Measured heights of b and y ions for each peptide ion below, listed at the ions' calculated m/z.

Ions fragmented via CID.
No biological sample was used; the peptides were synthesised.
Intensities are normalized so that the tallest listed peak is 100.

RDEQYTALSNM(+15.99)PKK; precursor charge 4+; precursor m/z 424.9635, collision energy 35
138.108 Th, 1 y2++
147.113 Th, 5 y1
186.634 Th, 1 y3++
201.093 Th, 6 b3++
240.795 Th, 2 y6+++
260.152 Th, 1 y4++
265.122 Th, 5 b4++
272.135 Th, 5 b2
275.208 Th, 4 y2
278.490 Th, 2 y7+++
302.169 Th, 7 y8+++
317.173 Th, 3 y5++
335.851 Th, 32 y9+++
346.654 Th, 13 b5++
360.689 Th, 30 y6++
372.261 Th, 8 y3
390.206 Th, 14 y10+++
397.177 Th, 55 b6++
401.178 Th, 25 b3
417.231 Th, 38 y7++
432.696 Th, 7 b7++
432.892 Th, 7 y11+++
452.750 Th, 100 y8++
489.238 Th, 10 b8++
503.273 Th, 83 y9++
514.249 Th, 7 y13+++
517.580 Th, 23 b13+++
519.296 Th, 3 y4
529.237 Th, 39 b4
584.805 Th, 13 y10++
633.339 Th, 2 y5
663.293 Th, 1 b11++
692.300 Th, 13 b5
713.356 Th, 1 y12++
720.371 Th, 2 y6
793.348 Th, 2 b6
833.455 Th, 1 y7
864.385 Th, 1 b7
904.492 Th, 1 y8
1005.540 Th, 1 y9

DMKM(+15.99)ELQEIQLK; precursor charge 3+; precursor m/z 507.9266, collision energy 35
147.113 Th, 4 y1
247.075 Th, 15 b2
251.173 Th, 1 y4++
260.197 Th, 10 y2
315.695 Th, 3 y5++
326.127 Th, 5 b5++
375.170 Th, 3 b3
379.724 Th, 18 y6++
382.669 Th, 54 b6++
388.255 Th, 12 y3
436.266 Th, 6 y7++
446.699 Th, 66 b7++
501.340 Th, 51 y4
511.220 Th, 1 b8++
522.205 Th, 2 b4
567.762 Th, 9 b9++
574.305 Th, 3 y9++
630.382 Th, 100 y5
631.791 Th, 33 b10++
638.352 Th, 90 y10++
651.248 Th, 31 b5
688.333 Th, 12 b11++
703.873 Th, 1 y11++
758.441 Th, 90 y6
764.332 Th, 23 b6
871.525 Th, 1 y7
892.390 Th, 3 b7
1000.567 Th, 1 y8
1021.433 Th, 3 b8
1134.517 Th, 1 b9
1262.576 Th, 1 b10

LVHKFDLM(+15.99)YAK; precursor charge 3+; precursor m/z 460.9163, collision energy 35
147.113 Th, 1 y1
191.110 Th, 1 y3++
213.160 Th, 9 b2
218.150 Th, 1 y2
239.660 Th, 1 b4++
264.628 Th, 1 y4++
313.195 Th, 1 b5++
321.170 Th, 2 y5++
350.219 Th, 3 b3
370.708 Th, 4 b6++
378.683 Th, 1 y6++
427.250 Th, 4 b7++
452.218 Th, 10 y7++
478.314 Th, 1 b4
500.768 Th, 2 b8++
516.265 Th, 13 y8++
528.249 Th, 5 y4
584.795 Th, 100 y9++
617.818 Th, 4 b10++
625.382 Th, 2 b5
634.329 Th, 24 y10++
641.333 Th, 6 y5
740.409 Th, 1 b6
756.360 Th, 2 y6
853.493 Th, 1 b7
903.428 Th, 7 y7
1000.528 Th, 1 b8
1031.523 Th, 1 y8
1267.650 Th, 1 y10

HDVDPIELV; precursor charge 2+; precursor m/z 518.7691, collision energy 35
231.170 Th, 9 y2
234.098 Th, 1 b4++
253.093 Th, 1 b2
282.624 Th, 1 b5++
339.166 Th, 1 b6++
352.162 Th, 1 b3
360.213 Th, 3 y3
403.688 Th, 12 b7++
460.230 Th, 100 b8++
467.188 Th, 1 b4
473.297 Th, 1 y4
564.241 Th, 1 b5
570.350 Th, 1 y5
677.325 Th, 8 b6
685.377 Th, 1 y6
784.445 Th, 1 y7
806.368 Th, 43 b7
919.452 Th, 8 b8

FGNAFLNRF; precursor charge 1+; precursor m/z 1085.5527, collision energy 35
319.140 Th, 1 b3
322.187 Th, 1 y2
390.177 Th, 2 b4
436.230 Th, 2 y3
537.246 Th, 2 b5
549.314 Th, 2 y4
650.330 Th, 3 b6
696.383 Th, 4 y5
764.373 Th, 2 b7
767.420 Th, 6 y6
881.463 Th, 3 y7
920.474 Th, 27 b8
938.484 Th, 100 y8

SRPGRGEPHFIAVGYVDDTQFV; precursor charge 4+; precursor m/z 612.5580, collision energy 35
244.140 Th, 1 b2
265.155 Th, 6 y2
306.172 Th, 1 b6++
325.502 Th, 1 b9+++
341.193 Th, 1 b3
370.694 Th, 1 b7++
374.525 Th, 1 b10+++
393.213 Th, 1 y3
398.215 Th, 1 b4
412.220 Th, 1 b11+++
419.220 Th, 1 b8++
435.899 Th, 2 b12+++
468.921 Th, 3 b13+++
487.928 Th, 4 b14+++
494.261 Th, 1 y4
542.283 Th, 11 b15+++
554.316 Th, 1 b5
561.284 Th, 2 b10++
575.306 Th, 12 b16+++
609.288 Th, 1 y5
613.648 Th, 1 b17+++
617.826 Th, 1 b11++
651.990 Th, 1 b18+++
653.344 Th, 1 b12++
684.006 Th, 1 y18+++
685.673 Th, 6 b19+++
702.878 Th, 2 b13++
703.013 Th, 2 y19+++
724.315 Th, 1 y6
728.359 Th, 100 b20+++
731.389 Th, 2 b14++
735.364 Th, 1 y20+++
740.380 Th, 1 b7
777.382 Th, 34 b21+++
787.398 Th, 1 y21+++
812.921 Th, 2 b15++
823.383 Th, 1 y7
837.433 Th, 1 b8
854.422 Th, 1 y15++
862.455 Th, 1 b16++
919.968 Th, 1 b17++
977.482 Th, 1 b18++
986.447 Th, 1 y8
1025.505 Th, 1 y18++
1028.006 Th, 1 b19++
1043.468 Th, 1 y9
1092.035 Th, 1 b20++
1102.542 Th, 1 y20++
1142.536 Th, 1 y10
1165.569 Th, 1 b21++
1213.573 Th, 1 y11

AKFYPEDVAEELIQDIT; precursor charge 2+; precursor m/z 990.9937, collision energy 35
347.208 Th, 1 b3
476.235 Th, 9 y4
510.271 Th, 20 b4
511.253 Th, 2 b9++
589.319 Th, 5 y5
607.324 Th, 4 b5
640.296 Th, 3 b11++
696.838 Th, 2 b12++
702.403 Th, 3 y6
736.366 Th, 10 b6
753.380 Th, 9 b13++
817.409 Th, 15 b14++
831.446 Th, 9 y7
851.393 Th, 9 b7
874.923 Th, 100 b15++
931.465 Th, 60 b16++
950.462 Th, 17 b8
955.475 Th, 3 y16++
960.488 Th, 14 y8
1021.499 Th, 13 b9
1031.526 Th, 7 y9
1130.594 Th, 5 y10
1150.542 Th, 14 b10
1245.621 Th, 1 y11
1279.584 Th, 21 b11
1374.663 Th, 2 y12
1392.668 Th, 21 b12
1471.716 Th, 23 y13
1505.752 Th, 23 b13
1633.811 Th, 4 b14
1634.780 Th, 7 y14
1748.838 Th, 3 b15
1781.848 Th, 2 y15

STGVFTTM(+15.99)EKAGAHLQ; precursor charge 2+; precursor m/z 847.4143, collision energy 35
246.108 Th, 1 b3
260.160 Th, 2 y2
345.177 Th, 5 b4
397.219 Th, 9 y3
427.230 Th, 1 y8++
468.257 Th, 2 y4
492.245 Th, 4 b5
525.278 Th, 9 y5
551.271 Th, 3 y10++
585.279 Th, 1 b11++
593.293 Th, 4 b6
596.315 Th, 11 y6
601.795 Th, 8 y11++
649.308 Th, 1 b13++
675.330 Th, 39 y12++
694.341 Th, 1 b7
717.838 Th, 39 b14++
724.410 Th, 29 y7
753.375 Th, 23 y14++
774.380 Th, 100 b15++
853.453 Th, 4 y8
970.419 Th, 5 b9
1000.488 Th, 14 y9
1098.514 Th, 8 b10
1101.536 Th, 21 y10
1169.551 Th, 9 b11
1202.583 Th, 19 y11
1226.572 Th, 2 b12
1297.609 Th, 11 b13
1349.652 Th, 19 y12
1434.668 Th, 6 b14
1448.720 Th, 3 y13
1547.752 Th, 6 b15

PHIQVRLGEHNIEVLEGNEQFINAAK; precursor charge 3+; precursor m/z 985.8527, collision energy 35
288.169 Th, 1 b5++
348.203 Th, 3 b3
366.219 Th, 1 b6++
396.224 Th, 1 y7++
403.230 Th, 11 y4
451.272 Th, 1 b8++
476.262 Th, 3 b4
516.314 Th, 4 y5
546.278 Th, 5 y10++
575.330 Th, 7 b5
584.323 Th, 8 b10++
641.344 Th, 27 b11++
663.382 Th, 11 y6
667.341 Th, 4 y12++
697.886 Th, 24 b12++
716.875 Th, 4 y13++
731.431 Th, 9 b6
762.408 Th, 63 b13++
781.396 Th, 16 y14++
791.441 Th, 16 y7
811.942 Th, 74 b14++
844.515 Th, 2 b7
868.484 Th, 80 b15++
894.960 Th, 13 y16++
901.537 Th, 13 b8
920.484 Th, 35 y8
933.005 Th, 100 b16++
961.516 Th, 34 b17++
1018.537 Th, 21 b18++
1028.011 Th, 11 y18++
1030.579 Th, 15 b9
1034.526 Th, 23 y9
1056.521 Th, 7 y19++
1083.059 Th, 19 b19++
1091.548 Th, 63 y10
1113.063 Th, 13 y20++
1147.088 Th, 21 b20++
1167.638 Th, 16 b10
1191.114 Th, 8 y21++
1220.591 Th, 62 y11
1220.622 Th, 62 b21++
1240.648 Th, 13 y22++
1277.164 Th, 37 b22++
1281.681 Th, 6 b11
1304.677 Th, 18 y23++
1333.675 Th, 40 y12
1334.186 Th, 40 b23++
1361.220 Th, 26 y24++
1429.749 Th, 2 y25++
1432.743 Th, 12 y13
1523.808 Th, 4 b13
1561.786 Th, 17 y14
1622.876 Th, 2 b14
1674.870 Th, 6 y15
1735.960 Th, 2 b15
1788.913 Th, 3 y16

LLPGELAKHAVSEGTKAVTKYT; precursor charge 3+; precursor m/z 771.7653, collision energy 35
227.175 Th, 1 b2
283.129 Th, 4 y2
306.174 Th, 1 y5++
324.228 Th, 1 b3
381.250 Th, 1 b4
411.224 Th, 2 y3
456.263 Th, 1 y8++
480.287 Th, 2 b9++
484.774 Th, 3 y9++
510.292 Th, 3 b5
512.271 Th, 4 y4
515.806 Th, 2 b10++
549.295 Th, 2 y10++
565.340 Th, 4 b11++
592.812 Th, 2 y11++
611.340 Th, 3 y5
623.376 Th, 4 b6
642.346 Th, 5 y12++
673.377 Th, 7 b13++
677.864 Th, 13 y13++
682.377 Th, 8 y6
694.413 Th, 8 b7
701.888 Th, 5 b14++
746.394 Th, 18 y14++
752.412 Th, 10 b15++
810.441 Th, 6 y15++
810.472 Th, 6 y7
816.459 Th, 4 b16++
822.508 Th, 2 b8
845.960 Th, 4 y16++
851.978 Th, 3 b17++
901.512 Th, 8 b18++
902.502 Th, 18 y17++
911.520 Th, 5 y8
952.036 Th, 3 b19++
959.567 Th, 2 b9
967.023 Th, 3 y18++
968.541 Th, 5 y9
995.534 Th, 8 y19++
1016.083 Th, 31 b20++
1030.604 Th, 2 b10
1044.060 Th, 100 y20++
1097.584 Th, 4 y10
1097.615 Th, 4 b21++
1100.602 Th, 1 y21++
1129.673 Th, 1 b11
1184.616 Th, 3 y11
1216.705 Th, 1 b12
1283.684 Th, 1 y12
1345.747 Th, 1 b13
1354.721 Th, 1 y13
1402.769 Th, 1 b14
1491.780 Th, 1 y14

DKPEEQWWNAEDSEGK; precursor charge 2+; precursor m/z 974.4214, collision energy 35
333.177 Th, 1 y3
341.182 Th, 1 b3
420.209 Th, 22 y4
425.183 Th, 1 y8++
470.225 Th, 2 b4
518.223 Th, 2 y9++
535.236 Th, 16 y5
550.246 Th, 1 b8++
599.267 Th, 5 b5
607.267 Th, 1 b9++
611.262 Th, 1 y10++
664.278 Th, 14 y6
675.291 Th, 1 y11++
727.326 Th, 7 b6
735.316 Th, 22 y7
739.813 Th, 1 y12++
764.821 Th, 1 b12++
804.334 Th, 1 y13++
808.337 Th, 1 b13++
849.358 Th, 46 y8
852.860 Th, 100 y14++
872.858 Th, 1 b14++
901.369 Th, 2 b15++
913.405 Th, 13 b7
916.908 Th, 59 y15++
1035.438 Th, 63 y9
1099.484 Th, 16 b8
1213.527 Th, 8 b9
1221.517 Th, 55 y10
1284.564 Th, 7 b10
1349.576 Th, 19 y11
1413.607 Th, 12 b11
1478.618 Th, 18 y12
1528.634 Th, 21 b12
1607.661 Th, 5 y13
1615.666 Th, 3 b13
1704.714 Th, 33 y14
1744.708 Th, 10 b14
1801.730 Th, 2 b15

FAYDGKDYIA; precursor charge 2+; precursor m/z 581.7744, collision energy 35
203.139 Th, 4 y2
219.113 Th, 19 b2
305.166 Th, 1 y5++
341.663 Th, 1 b6++
366.202 Th, 1 y3
382.176 Th, 10 b3
391.190 Th, 1 y7++
399.177 Th, 1 b7++
472.722 Th, 17 y8++
480.709 Th, 19 b8++
497.203 Th, 14 b4
508.240 Th, 1 y9++
537.251 Th, 100 b9++
554.225 Th, 5 b5
609.324 Th, 1 y5
666.346 Th, 17 y6
682.320 Th, 5 b6
781.373 Th, 23 y7
797.346 Th, 4 b7
944.436 Th, 51 y8
960.410 Th, 72 b8
1015.473 Th, 3 y9
1073.494 Th, 9 b9